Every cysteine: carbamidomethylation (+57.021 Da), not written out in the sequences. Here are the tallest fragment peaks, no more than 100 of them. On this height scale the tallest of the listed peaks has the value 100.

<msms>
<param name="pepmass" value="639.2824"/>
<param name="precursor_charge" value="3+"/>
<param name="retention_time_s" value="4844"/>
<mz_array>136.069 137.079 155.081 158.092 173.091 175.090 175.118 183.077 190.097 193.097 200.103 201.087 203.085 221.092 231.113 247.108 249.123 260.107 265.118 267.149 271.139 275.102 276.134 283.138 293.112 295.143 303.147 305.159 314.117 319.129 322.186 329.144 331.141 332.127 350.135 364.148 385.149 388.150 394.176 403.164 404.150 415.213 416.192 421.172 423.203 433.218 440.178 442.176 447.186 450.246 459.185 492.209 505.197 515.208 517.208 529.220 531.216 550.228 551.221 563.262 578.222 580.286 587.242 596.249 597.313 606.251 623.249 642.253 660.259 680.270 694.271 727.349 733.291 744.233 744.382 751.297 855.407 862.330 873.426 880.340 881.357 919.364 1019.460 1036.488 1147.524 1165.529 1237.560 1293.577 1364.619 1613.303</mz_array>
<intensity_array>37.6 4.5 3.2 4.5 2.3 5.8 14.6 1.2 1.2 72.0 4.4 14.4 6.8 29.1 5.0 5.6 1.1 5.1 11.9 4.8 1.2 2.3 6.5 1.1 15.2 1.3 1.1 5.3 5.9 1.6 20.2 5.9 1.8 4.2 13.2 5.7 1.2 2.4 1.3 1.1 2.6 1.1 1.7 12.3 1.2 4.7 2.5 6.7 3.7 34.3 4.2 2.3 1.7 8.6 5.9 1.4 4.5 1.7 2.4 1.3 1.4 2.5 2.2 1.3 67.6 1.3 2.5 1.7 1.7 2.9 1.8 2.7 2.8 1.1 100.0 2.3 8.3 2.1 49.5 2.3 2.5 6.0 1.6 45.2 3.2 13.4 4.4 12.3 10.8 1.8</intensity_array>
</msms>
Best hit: GYEAMAGAEYEFFQFR
Reliability: high, 99%
Modified residues: none
Calculated mass: 1914.8247 Da
Mass error: +0.4 ppm
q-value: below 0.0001
Source protein: Glutamine synthetase (SMACR_05987, A0A8S8ZW67)
Taxon: Sordaria macrospora
Observed mass: 1914.825 Da
Order not shown by the fragments: G1-Y2
Fragment annotation: 175.118 = y1 | 322.186 = y2 | 450.246 = y3 | 597.313 = y4 | 744.382 = y5 | 873.426 = y6 | 1036.488 = y7 | 1165.529 = y8 | 1293.577 = y10 | 1364.619 = y11 | 221.092 = b2 | 350.135 = b3 | 421.172 = b4 | 623.249 = b6 | 680.270 = b7 | 880.340 = b9 | 158.092 = y1-NH3 | 305.159 = y2-NH3 | 433.218 = y3-NH3 | 580.286 = y4-NH3 | 727.349 = y5-NH3 | 855.407 = y6-H2O | 1019.460 = y7-NH3 | 1147.524 = y8-H2O | 332.127 = b3-H2O | 403.164 = b4-H2O | 733.291 = b8-H2O | 862.330 = b9-H2O | 193.097 = a2 | 173.091 = int(EA-CO) | 175.090 = int(AM-CO) | 183.077 = int(EA-H2O) | 200.103 = int(AGA) | 201.087 = int(EA) | 203.085 = int(AM) | 260.107 = int(MAG) | 265.118 = int(YE-CO) | 267.149 = int(FF-CO) | 275.102 = int(YE-H2O) | 276.134 = int(FQ) | 293.112 = int(YE) | 295.143 = int(FF) | 329.144 = int(AGAE) | 331.141 = int(AMAG) | 364.148 = int(YEA) | 423.203 = int(FFQ) | 440.178 = int(YEF)

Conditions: Origin (species): Sordaria macrospora. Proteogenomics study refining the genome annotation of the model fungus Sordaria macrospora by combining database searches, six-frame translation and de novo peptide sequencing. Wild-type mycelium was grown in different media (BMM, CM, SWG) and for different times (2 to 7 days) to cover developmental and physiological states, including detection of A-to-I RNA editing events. Sample details: strain: R19027 (wild type); genotype: wild type; genome: PRJNA391581; material: mycelium; time: 7 days; medium: BMM liquid medium; method: trypsin digestion, pH 8. The sample was digested using trypsin.